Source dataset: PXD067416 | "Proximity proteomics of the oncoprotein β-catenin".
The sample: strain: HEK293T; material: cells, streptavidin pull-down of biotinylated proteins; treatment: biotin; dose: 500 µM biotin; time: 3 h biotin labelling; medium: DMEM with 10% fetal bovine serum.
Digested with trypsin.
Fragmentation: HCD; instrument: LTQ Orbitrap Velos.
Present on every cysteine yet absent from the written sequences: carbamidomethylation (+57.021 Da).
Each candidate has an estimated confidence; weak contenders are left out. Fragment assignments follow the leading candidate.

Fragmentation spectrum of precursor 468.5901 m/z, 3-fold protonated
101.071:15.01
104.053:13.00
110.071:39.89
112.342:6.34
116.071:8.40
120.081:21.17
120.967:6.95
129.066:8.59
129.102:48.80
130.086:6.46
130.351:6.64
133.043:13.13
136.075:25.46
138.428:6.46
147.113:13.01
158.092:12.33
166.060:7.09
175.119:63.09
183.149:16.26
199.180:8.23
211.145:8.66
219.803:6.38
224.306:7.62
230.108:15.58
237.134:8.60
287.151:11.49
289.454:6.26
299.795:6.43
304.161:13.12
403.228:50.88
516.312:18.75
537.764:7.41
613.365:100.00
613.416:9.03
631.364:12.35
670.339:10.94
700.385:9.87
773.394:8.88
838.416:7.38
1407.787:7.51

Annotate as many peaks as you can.
175.119  y1
304.161  y2
403.228  y3
516.312  y4
613.365  y5
773.394  y6
631.364  b5
158.092  y1-NH3
287.151  b2-NH3
183.149  internal PI-CO
211.145  internal PI
101.071  Q immonium
120.081  F immonium
133.043  C(cam) immonium

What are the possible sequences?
{"FRKAQCPIVER": "99%"}